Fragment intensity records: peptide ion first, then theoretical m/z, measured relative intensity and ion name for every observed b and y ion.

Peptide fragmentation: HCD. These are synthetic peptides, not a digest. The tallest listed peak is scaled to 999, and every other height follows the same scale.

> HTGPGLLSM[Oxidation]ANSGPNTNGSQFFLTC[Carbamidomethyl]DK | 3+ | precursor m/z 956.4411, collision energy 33
147.1128 638 y1+
239.1139 363 b2+
296.1353 167 b3+
450.2096 80 b5+
523.2181 185 y4+
563.2936 617 b6+
676.3777 606 b7+
763.4097 211 b8+
776.3646 121 b16++
886.8990 79 y16++
910.4451 250 b9+
981.4822 266 b10+
1095.5251 551 b11+
1145.5295 158 y9+
1223.5764 780 b24++
1238.0676 999 y23++

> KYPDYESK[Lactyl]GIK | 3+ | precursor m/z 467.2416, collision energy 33
147.1128 601 y1+
195.1128 22 b3++
260.1969 168 y2+
292.1656 248 b2+
302.6869 59 y5++
317.2183 474 y3+
389.2183 32 b3+
504.2453 628 b4+
517.3344 239 y4+
604.3665 999 y5+
636.3113 402 y10++
667.3086 146 b5+
733.4091 367 y6+
796.3512 24 b6+
883.3832 28 b7+
896.4724 34 y7+

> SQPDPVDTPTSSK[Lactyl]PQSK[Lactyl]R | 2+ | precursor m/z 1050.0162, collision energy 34
175.1190 218 y1+
216.0979 322 b2+
375.2350 29 y2+
462.2671 52 y3+
525.2303 57 b5+
624.2988 34 b6+
630.3331 84 y10++
687.3784 509 y5+
836.4310 138 y14++
887.4945 62 y6+
942.4709 82 y16++
974.5266 99 y7+
1061.5586 108 y8+
1162.6062 46 y9+
1259.6591 999 y10+
1360.7067 291 y11+
1475.7336 324 y12+
1574.8020 41 y13+
1671.8549 186 y14+
1883.9346 49 y16+

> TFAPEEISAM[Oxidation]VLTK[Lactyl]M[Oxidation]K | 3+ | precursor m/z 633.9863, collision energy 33
147.1128 277 y1+
249.1234 999 b2+
294.1482 330 y2+
298.1596 27 y4++
320.1605 277 b3+
354.7017 51 y5++
417.2133 23 b4+
477.7536 46 y7++
494.2643 260 y3+
513.2721 28 y8++
595.3120 741 y4+
675.2985 217 b6+
708.3961 658 y5+
788.3825 86 b7+
790.8992 91 y13++
807.4645 377 y6+
875.4146 27 b8+
946.4517 71 b9+
954.4999 166 y7+
1025.5370 95 y8+
1093.4871 34 b10+
1112.5690 264 y9+
1225.6531 70 y10+
1354.6957 71 y11+
1483.7383 30 y12+

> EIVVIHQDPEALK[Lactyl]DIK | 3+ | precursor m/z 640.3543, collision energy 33
147.1128 309 y1+
243.1339 426 b2+
260.1969 651 y2+
342.2024 95 b3+
344.7156 24 y5++
375.2238 279 y3+
380.2342 31 y6++
441.2708 23 b4+
493.2819 171 y8++
575.3399 545 y4+
683.3541 792 y11++
688.4240 439 y5+
739.8961 221 y12++
759.4611 758 y6+
789.4303 188 y13++
819.4723 22 b7+
838.9645 406 y14++
888.5037 211 y7+
934.4993 40 b8+
985.5565 999 y8+
1100.5834 436 y9+
1228.6420 333 y10+
1231.6317 28 b11+
1365.7009 138 y11+
1478.7849 28 y12+

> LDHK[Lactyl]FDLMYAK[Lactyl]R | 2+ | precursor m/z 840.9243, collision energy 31
175.1190 354 y1+
229.1183 26 b2+
366.1772 758 b3+
375.2350 112 y2+
427.2336 1 y6++
446.2722 210 y3+
471.2400 7 b7++
566.2933 379 b4+
609.3355 269 y4+
658.3394 28 y9++
713.3617 134 b5+
726.8688 648 y10++
740.3760 267 y5+
784.3823 112 y11++
828.3887 154 b6+
853.4600 416 y6+
941.4727 93 b7+
968.4870 490 y7+
1072.5132 59 b8+
1115.5554 999 y8+
1235.5765 41 b9+
1306.6136 18 b10+
1315.6715 443 y9+
1452.7303 11 y10+
1506.7297 15 b11+
1567.7573 5 y11+

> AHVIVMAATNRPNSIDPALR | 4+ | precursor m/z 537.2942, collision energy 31
105.0553 18 b2++
175.1190 198 y1+
209.1033 253 b2+
228.6501 114 y4++
286.1635 28 y5++
288.2030 92 y2+
308.1717 341 b3+
359.2401 26 y3+
421.2558 323 b4+
443.2431 19 y8++
447.7469 8 b9++
456.2929 999 y4+
504.7684 25 b10++
520.3242 466 b5+
571.3198 188 y5+
626.8415 71 y11++
651.3647 115 b6+
677.3653 237 y12++
688.3668 10 b13++
712.8839 267 y13++
722.4018 94 b7+
748.4024 121 y14++
771.4359 23 y7+
788.4249 30 b15++
863.4568 12 y16++
885.4789 38 y8+
982.5316 31 y9+
1164.6306 15 b11+

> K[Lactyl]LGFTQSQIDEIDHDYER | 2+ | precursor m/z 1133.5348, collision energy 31
175.1190 999 y1+
304.1616 108 y2+
371.2289 411 b3+
467.2249 283 y3+
582.2518 505 y4+
619.3450 140 b5+
716.8206 83 y11++
719.3107 939 y5+
747.4036 37 b6+
824.3659 197 y13++
834.3376 494 y6+
874.8897 224 y14++
947.4218 47 y7+
948.4240 153 y15++
976.9347 473 y16++
1033.4767 199 y17++
1076.4644 259 y8+
1190.6052 180 b10+
1191.4912 405 y9+
1304.5753 371 y10+
1319.6478 274 b11+
1432.6339 48 y11+
1519.6659 295 y12+
1547.7588 131 b13+
1684.8177 61 b14+
1748.7722 186 y14+

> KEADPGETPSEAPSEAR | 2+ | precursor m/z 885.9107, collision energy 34
175.1190 80 y1+
258.1448 104 b2+
444.2089 73 b4+
615.7835 18 y12++
655.2990 77 b13++
664.3099 265 y13++
846.3952 15 y8+
1173.5382 66 y11+
1212.5378 18 b12+
1230.5597 121 y12+
1309.5907 120 b13+
1327.6124 999 y13+
1596.7024 24 b16+
1642.7191 27 y16+